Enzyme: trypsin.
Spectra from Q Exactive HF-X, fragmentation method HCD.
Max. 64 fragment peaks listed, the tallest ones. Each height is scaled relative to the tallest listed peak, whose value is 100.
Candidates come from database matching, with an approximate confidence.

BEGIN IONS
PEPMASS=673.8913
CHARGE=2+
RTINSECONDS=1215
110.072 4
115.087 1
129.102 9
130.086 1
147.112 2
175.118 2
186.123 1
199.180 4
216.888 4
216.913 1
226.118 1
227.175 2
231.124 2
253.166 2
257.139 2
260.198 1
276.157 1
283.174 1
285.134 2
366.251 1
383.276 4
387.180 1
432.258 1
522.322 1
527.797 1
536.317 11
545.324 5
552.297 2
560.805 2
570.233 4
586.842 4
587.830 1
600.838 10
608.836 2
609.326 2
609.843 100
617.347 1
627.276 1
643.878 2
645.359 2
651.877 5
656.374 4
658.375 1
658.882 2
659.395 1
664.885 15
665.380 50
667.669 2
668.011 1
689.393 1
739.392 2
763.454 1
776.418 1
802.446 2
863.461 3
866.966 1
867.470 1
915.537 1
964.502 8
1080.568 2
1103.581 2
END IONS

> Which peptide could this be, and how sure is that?
ILRTSSGSIREK (confidence 0.90) / IIRTSSGISREK (confidence 0.10)

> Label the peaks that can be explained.
y1-H2O (129.102), y1-NH3 (130.086), y1 (147.112), a2 (199.180), b2 (227.175), y2 (276.157), b3-NH3 (366.251), b3 (383.276), y3 (432.258), b10-NH3++ (527.797), b10++ (536.317), y10-NH3++ (552.297), y10++ (560.805), b11++ (600.838), y11-NH3++ (608.836), y11++ (617.347), b6 (658.375), parent-H2O++ (664.885), parent-NH3++ (665.380), y6 (689.393), y7 (776.418), b8 (802.446), y8 (863.461), b9 (915.537), y9 (964.502), y10-NH3 (1103.581)

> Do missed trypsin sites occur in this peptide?
Yes, 2; the enzyme did not cut after R3 and R10.

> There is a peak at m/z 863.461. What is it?
m/z 863.461 corresponds to y8, i.e. the last 8 residues (SSGSIREK), charge 1+.

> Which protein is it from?
Protein FAM98A (Fam98a, Q3TJZ6), residues 278 to 289.

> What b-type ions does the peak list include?
b2, b3, b6, b8, b9, b10 and b11.